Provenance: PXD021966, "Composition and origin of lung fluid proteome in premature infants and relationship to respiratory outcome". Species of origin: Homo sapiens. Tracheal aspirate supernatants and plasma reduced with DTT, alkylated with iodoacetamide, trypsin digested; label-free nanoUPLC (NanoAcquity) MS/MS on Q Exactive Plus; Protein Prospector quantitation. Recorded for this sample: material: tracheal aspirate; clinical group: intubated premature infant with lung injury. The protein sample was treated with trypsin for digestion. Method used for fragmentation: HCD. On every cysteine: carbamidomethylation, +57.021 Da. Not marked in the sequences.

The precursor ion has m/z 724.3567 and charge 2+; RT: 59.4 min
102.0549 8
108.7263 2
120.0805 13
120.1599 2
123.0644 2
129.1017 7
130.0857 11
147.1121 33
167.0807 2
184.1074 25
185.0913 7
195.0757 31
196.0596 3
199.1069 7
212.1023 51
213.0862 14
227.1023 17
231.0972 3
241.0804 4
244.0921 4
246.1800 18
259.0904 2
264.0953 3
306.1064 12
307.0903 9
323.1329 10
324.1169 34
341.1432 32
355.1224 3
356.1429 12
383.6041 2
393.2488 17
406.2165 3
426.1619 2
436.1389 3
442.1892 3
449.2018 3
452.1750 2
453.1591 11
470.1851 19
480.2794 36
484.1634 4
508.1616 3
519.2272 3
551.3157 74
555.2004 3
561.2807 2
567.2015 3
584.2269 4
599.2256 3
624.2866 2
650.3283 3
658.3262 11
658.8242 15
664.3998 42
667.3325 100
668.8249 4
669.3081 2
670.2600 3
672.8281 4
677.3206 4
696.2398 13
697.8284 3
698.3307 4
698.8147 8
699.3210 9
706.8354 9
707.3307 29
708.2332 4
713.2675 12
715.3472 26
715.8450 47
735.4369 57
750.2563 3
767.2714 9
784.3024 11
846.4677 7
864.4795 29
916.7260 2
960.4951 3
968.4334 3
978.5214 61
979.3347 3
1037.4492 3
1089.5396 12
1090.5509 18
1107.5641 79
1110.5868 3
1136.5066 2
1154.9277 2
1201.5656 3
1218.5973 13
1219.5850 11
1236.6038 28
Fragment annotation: {"y_1": 147.1121, "y_2": 246.1800, "y_3": 393.2488, "y_4": 480.2794, "y_5": 551.3157, "y_6": 664.3998, "y_7": 735.4369, "y_8": 864.4795, "y_9": 978.5214, "y_10": 1107.5641, "y_11": 1236.6038, "y_12^2": 667.3325, "b_2": 212.1023, "b_3": 341.1432, "b_4": 470.1851, "b_5": 584.2269, "b_6": 713.2675, "b_7": 784.3024, "b_9": 968.4334, "y_1-H2O": 129.1017, "y_1-NH3": 130.0857, "y_8-H2O": 846.4677, "y_11-H2O": 1218.5973, "y_11-NH3": 1219.5850, "y_12-H2O^2": 658.3262, "y_12-NH3^2": 658.8242, "b_2-NH3": 195.0757, "b_3-H2O": 323.1329, "b_3-NH3": 324.1169, "b_4-H2O": 452.1750, "b_4-NH3": 453.1591, "b_5-NH3": 567.2015, "b_6-NH3": 696.2398, "b_10-H2O": 1037.4492, "a_2": 184.1074, "a_4": 442.1892, "p-H2O^2": 715.3472, "p-NH3^2": 715.8450, "int. PE-CO": 199.1069, "int. PE": 227.1023, "int. EE-CO": 231.0972, "int. EE-H2O": 241.0804, "int. EN": 244.0921, "int. EE": 259.0904, "int. PEE": 356.1429, "int. PEENE": 599.2256, "int. PEENEA": 670.2600, "E immonium": 102.0549, "F immonium": 120.0805}
First choice: NPEENEAIASFVK
Conf.: near certain, 99%
Calculated mass: 1446.6991 Da
Precursor mass error: -0.2 ppm
Explained intensity: 82%
Bonds covered: 12 of 12
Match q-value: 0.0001
Neutral mass: 1446.699 Da